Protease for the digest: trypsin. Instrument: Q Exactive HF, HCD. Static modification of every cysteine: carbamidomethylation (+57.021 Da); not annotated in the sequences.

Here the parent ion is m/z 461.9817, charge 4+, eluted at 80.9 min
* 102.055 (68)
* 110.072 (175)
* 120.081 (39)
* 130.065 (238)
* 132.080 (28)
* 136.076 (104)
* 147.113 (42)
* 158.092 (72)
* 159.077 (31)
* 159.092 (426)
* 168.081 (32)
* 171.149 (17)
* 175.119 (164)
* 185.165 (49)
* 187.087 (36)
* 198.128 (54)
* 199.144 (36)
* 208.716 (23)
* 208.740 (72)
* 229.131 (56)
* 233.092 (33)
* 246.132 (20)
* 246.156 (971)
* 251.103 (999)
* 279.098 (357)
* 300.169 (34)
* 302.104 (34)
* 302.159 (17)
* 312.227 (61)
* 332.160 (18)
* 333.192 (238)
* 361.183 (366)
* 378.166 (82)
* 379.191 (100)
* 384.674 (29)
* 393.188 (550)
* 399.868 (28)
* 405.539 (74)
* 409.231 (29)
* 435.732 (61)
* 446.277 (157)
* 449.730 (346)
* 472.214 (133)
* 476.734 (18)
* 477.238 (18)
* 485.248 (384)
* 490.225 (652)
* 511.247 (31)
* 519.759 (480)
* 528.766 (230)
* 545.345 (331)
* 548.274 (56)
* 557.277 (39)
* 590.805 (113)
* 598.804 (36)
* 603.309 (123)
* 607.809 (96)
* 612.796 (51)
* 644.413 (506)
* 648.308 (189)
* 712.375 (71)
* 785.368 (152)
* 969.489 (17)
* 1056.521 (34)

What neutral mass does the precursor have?
1843.898 Da, the result of (m/z minus 1.00728) times 4.

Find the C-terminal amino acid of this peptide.
The residue is arginine (R).

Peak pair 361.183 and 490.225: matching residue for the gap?
That is a gap of 129.042, so it matches glutamate (E) (residue mass 129.043).

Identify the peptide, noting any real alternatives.
RETFNHLASWLEDAR (confident, 99%)

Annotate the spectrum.
| m/z | ion |
|---|---|
| 246.156 | y2 |
| 490.225 | y4 |
| 393.188 | b6²⁺ |
| 519.759 | b9-H2O²⁺ |
| 159.092 | W immonium |
| 485.248 | b8²⁺ |
| 361.183 | y3 |
| 449.730 | b7²⁺ |
| 528.766 | b9²⁺ |
| 648.308 | b5 |
| 110.072 | H immonium |
| 175.119 | y1 |
| 785.368 | b6 |
| 472.214 | y4-H2O |
| 603.309 | y5 |
| 158.092 | y1-NH3 |
| 102.055 | E immonium |
| 229.131 | y2-NH3 |
| 612.796 | b10-H2O²⁺ |
| 120.081 | F immonium |
| 1056.521 | b9 |
| 300.169 | int. WL |
| 159.077 | int. AS |
| 384.674 | b6-NH3²⁺ |
| 399.868 | y10³⁺ |
| 477.238 | b8-NH3²⁺ M+1 |
| 476.734 | b8-NH3²⁺ |
| 302.159 | y5²⁺ |
| 969.489 | b8 |
Likely co-fragmented peptide: DYVVLWK [z=2] - y1 147.113, b2 279.098, y2 333.192, b3 378.166, y3 446.277, y4 545.345, y5 644.413